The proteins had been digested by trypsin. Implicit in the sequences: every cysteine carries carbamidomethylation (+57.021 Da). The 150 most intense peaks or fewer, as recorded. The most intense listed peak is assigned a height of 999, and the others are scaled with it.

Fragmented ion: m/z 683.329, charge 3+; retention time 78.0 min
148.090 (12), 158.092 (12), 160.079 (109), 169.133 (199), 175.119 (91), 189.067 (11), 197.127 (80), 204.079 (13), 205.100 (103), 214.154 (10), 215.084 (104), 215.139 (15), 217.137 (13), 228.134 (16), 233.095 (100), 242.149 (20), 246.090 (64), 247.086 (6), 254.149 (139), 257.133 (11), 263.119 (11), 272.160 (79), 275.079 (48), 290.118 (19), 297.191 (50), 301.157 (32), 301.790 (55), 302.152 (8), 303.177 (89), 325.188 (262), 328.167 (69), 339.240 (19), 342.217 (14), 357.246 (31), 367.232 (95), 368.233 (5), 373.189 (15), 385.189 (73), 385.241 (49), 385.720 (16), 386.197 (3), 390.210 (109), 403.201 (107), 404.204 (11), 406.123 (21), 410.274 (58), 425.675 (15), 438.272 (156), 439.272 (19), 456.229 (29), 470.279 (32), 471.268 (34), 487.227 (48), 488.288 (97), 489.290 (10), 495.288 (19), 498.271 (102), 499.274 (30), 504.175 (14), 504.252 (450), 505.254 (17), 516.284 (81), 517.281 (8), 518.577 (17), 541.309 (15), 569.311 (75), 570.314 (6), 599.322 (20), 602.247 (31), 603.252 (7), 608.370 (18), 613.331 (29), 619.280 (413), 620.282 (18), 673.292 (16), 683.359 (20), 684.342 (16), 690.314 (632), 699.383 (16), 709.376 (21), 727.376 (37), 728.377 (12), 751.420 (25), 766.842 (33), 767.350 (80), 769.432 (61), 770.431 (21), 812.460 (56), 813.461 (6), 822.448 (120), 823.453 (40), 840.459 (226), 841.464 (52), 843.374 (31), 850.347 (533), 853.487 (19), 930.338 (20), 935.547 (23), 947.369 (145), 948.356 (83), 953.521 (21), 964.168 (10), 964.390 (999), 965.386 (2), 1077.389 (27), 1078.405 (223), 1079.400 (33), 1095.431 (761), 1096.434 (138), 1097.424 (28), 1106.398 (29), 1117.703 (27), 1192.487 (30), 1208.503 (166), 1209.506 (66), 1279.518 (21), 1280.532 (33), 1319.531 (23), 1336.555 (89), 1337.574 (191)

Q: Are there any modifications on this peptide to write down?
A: No, nothing to report.

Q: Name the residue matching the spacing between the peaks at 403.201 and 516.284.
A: Gap 113.083: leucine or isoleucine (L/I), residue mass 113.084.

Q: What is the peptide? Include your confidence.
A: MTLGLPVGAIMNCADNSGAR
Posterior probability: 0.99

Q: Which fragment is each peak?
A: 158.092: y1-NH3, 169.133: int(PV-CO), 175.119: y1, 197.127: int(PV), 205.100: a2, 215.084: b2-H2O, 215.139: int(TL), 228.134: int(VGA), 233.095: b2, 242.149: int(GAI), 246.090: int(MN), 247.086: int(NC-CO), 254.149: int(PVG), 272.160: int(TLG), 275.079: int(NC), 303.177: y3, 325.188: int(PVGA), 328.167: b3-H2O, 367.232: int(GLPV), 368.233: int(GLPV) 13C, 373.189: int(GAIM), 385.189: b4-H2O, 385.241: int(TLGL), 390.210: y4, 403.201: b4, 404.204: b4 13C, 406.123: int(MNC), 425.675: y8++, 438.272: int(PVGAI), 439.272: int(PVGAI) 13C, 487.227: y5-NH3, 488.288: a5, 489.290: a5 13C, 498.271: b5-H2O, 499.274: b5-H2O 13C, 504.252: y5, 505.254: y5 13C, 516.284: b5, 569.311: int(PVGAIM), 570.314: int(PVGAIM) 13C, 602.247: y6-NH3, 603.252: y6-NH3 13C, 619.280: y6, 620.282: y6 13C, 673.292: y7-NH3, 690.314: y7, 751.420: b8-H2O, 769.432: b8, 770.431: b8 13C, 822.448: b9-H2O, 823.453: b9-H2O 13C, 840.459: b9, 841.464: b9 13C, 850.347: y8, 947.369: y9-NH3, 964.390: y9, 965.386: y9 13C, 1078.405: y10-NH3, 1079.400: y10-NH3 13C, 1095.431: y10, 1096.434: y10 13C, 1208.503: y11, 1209.506: y11 13C